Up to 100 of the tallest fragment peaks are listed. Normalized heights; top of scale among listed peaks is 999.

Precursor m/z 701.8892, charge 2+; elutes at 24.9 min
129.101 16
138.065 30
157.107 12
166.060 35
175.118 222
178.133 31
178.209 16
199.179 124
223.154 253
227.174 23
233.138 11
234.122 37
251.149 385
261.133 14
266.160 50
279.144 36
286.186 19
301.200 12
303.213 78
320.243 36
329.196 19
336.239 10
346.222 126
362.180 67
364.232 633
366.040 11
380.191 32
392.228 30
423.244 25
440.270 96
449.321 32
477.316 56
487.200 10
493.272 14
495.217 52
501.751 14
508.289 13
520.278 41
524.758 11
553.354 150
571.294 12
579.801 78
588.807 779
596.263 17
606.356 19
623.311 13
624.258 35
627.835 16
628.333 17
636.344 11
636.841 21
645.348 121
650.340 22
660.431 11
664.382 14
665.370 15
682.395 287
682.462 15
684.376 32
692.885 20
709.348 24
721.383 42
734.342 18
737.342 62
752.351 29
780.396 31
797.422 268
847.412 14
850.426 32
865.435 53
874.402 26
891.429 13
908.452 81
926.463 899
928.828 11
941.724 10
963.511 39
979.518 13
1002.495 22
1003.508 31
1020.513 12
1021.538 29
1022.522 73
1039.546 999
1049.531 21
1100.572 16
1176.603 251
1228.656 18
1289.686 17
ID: LLHLEDELHKR
How sure: 0.99
PTMs: none
Theoretical neutral mass: 1401.7728 Da
Mass error: -6.4 ppm
Share of listed intensity explained: 88%
Cleavages seen: 10 of 10
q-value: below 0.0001
Precursor neutral mass: 1401.764 Da
Order not shown by the fragments: none
Peaks accounted for: 157.11: y1-H2O, 175.12: y1, 199.18: a2, 223.15: internal LH-CO, 227.17: b2, 251.15: internal LH, 266.16: internal HK, 286.19: y2-NH3, 303.21: y2, 336.24: a3, 346.22: b3-H2O, 362.18: internal HLE-H2O, 364.23: b3, 380.19: internal HLE, 423.24: y3-NH3, 440.27: y3, 449.32: a4, 477.32: b4, 487.20: internal LEDE, 493.27: internal LHLE, 495.22: internal HLED, 508.29: internal ELHK, 520.28: y8^2+, 553.35: y4, 579.80: y9-H2O^2+, 588.81: y9^2+, 606.36: b5, 636.34: y10-H2O^2+, 636.84: y10-NH3^2+, 645.35: y10^2+, 664.38: y5-H2O, 665.37: y5-NH3, 682.40: y5, 692.89: precursor-H2O^2+, 721.38: b6, 780.40: y6-NH3, 797.42: y6, 850.43: b7, 908.45: y7-H2O, 926.46: y7, 963.51: b8, 1021.54: y8-H2O, 1022.52: y8-NH3, 1039.55: y8, 1100.57: b9, 1176.60: y9, 1228.66: b10, 1289.69: y10

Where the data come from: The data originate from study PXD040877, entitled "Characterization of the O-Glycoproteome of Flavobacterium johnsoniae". Species sampled: Flavobacterium johnsoniae UW101. Recorded for this sample: strain: UW101; material: soluble fraction; extract: SDS-PAGE gel bands, trypsin digest. Enzyme: trypsin. Analysis was carried out on Orbitrap Fusion Lumos.